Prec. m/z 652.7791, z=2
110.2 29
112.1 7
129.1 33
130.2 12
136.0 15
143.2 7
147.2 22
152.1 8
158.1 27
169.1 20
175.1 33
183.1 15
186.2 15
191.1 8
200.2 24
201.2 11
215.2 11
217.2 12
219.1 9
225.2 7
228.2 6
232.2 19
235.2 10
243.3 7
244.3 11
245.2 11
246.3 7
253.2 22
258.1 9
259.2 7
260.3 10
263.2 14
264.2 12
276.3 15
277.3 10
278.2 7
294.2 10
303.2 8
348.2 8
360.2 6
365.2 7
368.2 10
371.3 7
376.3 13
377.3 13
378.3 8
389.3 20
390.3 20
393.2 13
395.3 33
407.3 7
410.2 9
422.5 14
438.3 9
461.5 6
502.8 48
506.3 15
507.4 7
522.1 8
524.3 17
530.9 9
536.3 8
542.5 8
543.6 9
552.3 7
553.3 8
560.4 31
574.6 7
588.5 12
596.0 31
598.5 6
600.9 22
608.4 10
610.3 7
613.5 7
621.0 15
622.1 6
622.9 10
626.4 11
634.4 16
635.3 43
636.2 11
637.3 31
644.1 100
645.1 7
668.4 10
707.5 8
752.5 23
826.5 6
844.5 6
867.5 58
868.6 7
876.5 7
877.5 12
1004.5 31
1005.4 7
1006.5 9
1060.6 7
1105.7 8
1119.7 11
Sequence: NADHDDLEYGR, probability 99%
Modifications: none
Precursor error: +0.6 ppm
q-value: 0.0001
Protein match: Putative virion structural protein 18 (SPN3US_0152, G5DEP5)
Position in protein: 224-234
Measured neutral mass: 1303.544 Da
Residues the ladder does not order: none
Interpreted peaks: 175.1 = y1 +R | 232.2 = y2 +G | 395.3 = y3 +Y | 524.3 = y4 +E | 637.3 = y5 +L | 752.5 = y6 +D | 867.5 = y7 +D | 1004.5 = y8 +H | 502.8 = y8^2 | 1119.7 = y9 +D | 560.4 = y9^2 | 596.0 = y10^2 +A | 186.2 = b2 +NA | 438.3 = b4 +DH | 553.3 = b5 +D | 668.4 = b6 +D | 506.3 = y4-18 | 169.1 = b2-17 | 536.3 = b5-17 | 410.2 = a4 | 158.1 = a2 or y1-17 | 644.1 = prec-18^2 | 110.2 = H immonium | 136.0 = Y immonium | 868.6 = y7 M+1 | 1005.4 = y8 M+1

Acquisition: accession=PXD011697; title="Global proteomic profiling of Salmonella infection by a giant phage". Origin (species): Salmonella phage SPN3US. Protein cleavage by trypsin. The data come from Orbitrap Fusion Lumos. The fragment scans are low resolution (about ±0.5 m/z).